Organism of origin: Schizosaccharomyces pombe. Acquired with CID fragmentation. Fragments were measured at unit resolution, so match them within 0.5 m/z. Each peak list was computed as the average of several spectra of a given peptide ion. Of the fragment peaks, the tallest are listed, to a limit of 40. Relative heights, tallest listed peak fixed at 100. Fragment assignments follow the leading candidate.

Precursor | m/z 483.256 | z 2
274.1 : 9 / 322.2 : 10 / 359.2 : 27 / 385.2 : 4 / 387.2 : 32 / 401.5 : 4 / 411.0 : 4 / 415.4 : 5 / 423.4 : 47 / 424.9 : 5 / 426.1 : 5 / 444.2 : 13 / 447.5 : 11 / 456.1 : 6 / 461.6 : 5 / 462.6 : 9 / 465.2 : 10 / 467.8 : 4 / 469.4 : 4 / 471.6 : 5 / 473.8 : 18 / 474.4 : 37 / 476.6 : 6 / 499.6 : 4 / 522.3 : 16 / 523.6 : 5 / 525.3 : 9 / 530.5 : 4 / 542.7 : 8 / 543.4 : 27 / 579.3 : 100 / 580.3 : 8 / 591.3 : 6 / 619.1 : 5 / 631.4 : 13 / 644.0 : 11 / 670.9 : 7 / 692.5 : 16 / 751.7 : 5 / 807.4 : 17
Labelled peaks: y5 (579.3), y3 (423.4), precursor-H2O^2 (474.4), b4 (387.2), b6 (543.4), a4 (359.2), y7 (807.4), y6 (692.5), y4 (522.3), b5 (444.2), y2 (322.2), b6-H2O (525.3), b3 (274.1), y5 13C (580.3)
First choice: ASDIGVTFR, confident, 99%
Share of listed intensity explained: 68%
Protein: D-serine dehydratase (SPAC1039.06, Q9US35)
Location: 56-64
Species: Schizosaccharomyces pombe
Residues the ladder does not order: A1-S2, F8-R9